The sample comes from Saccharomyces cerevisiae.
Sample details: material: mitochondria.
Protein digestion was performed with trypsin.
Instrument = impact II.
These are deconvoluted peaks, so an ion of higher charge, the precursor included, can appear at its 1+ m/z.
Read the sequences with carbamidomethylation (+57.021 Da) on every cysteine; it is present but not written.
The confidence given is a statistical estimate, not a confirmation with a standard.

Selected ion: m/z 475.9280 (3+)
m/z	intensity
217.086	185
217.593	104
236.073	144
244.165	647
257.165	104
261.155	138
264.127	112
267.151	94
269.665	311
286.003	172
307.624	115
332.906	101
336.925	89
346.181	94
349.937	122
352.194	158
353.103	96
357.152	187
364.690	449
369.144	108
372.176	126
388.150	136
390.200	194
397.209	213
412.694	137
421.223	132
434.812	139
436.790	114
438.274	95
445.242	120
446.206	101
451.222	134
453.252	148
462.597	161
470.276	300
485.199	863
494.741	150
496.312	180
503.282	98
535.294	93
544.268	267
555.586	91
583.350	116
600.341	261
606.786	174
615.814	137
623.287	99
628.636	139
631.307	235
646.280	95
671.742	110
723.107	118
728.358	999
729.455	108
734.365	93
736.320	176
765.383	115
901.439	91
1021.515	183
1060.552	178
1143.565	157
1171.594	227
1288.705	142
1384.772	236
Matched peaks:
261.155: y2
390.200: y3
503.282: y4
600.341: y5
257.165: b2
470.276: b4
583.350: b5
453.252: b4-17
Best hit: KQVNIDQPIENK (confidence 90%)
Bonds covered: 7 of 11